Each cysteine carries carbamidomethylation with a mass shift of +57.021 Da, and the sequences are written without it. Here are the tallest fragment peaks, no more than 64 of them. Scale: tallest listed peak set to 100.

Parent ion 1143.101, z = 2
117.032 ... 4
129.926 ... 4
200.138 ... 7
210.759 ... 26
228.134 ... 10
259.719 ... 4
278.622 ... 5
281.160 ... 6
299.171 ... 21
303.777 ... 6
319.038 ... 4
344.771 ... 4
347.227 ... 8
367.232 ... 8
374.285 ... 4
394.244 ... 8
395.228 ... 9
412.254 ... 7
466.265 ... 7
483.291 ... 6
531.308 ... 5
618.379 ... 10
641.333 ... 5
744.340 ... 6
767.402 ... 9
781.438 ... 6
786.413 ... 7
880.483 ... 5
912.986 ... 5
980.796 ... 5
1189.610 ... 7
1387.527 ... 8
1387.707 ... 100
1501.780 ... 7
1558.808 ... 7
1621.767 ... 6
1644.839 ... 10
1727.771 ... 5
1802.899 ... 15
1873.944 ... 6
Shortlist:
  QVALAGTSGIPTSGTYYTGLSLK	0.90
Modified residues: none | Formula: C102H165N25O34 | Theoretical neutral mass: 2284.1951 Da | Matched intensity: 66% | Observed mass: 2284.187 Da
Fragment annotation:
200.14,a2
228.13,b2
281.16,b3-H2O
299.17,b3
347.23,y3
394.24,b4-H2O
395.23,b4-NH3
412.25,b4
466.27,b5-NH3
483.29,b5
618.38,y6
767.40,b9-H2O
781.44,y7
880.48,b10-H2O
1189.61,y11
1387.71,y13
1644.84,y16
1802.90,y18
1873.94,y19

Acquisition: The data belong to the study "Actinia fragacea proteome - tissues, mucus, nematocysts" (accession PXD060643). The material is from Actinia fragacea. The sample: material: nematocysts; extract: SDT buffer protein extract, trypsin digest. Protein digestion was performed with trypsin. The data come from Q Exactive HF.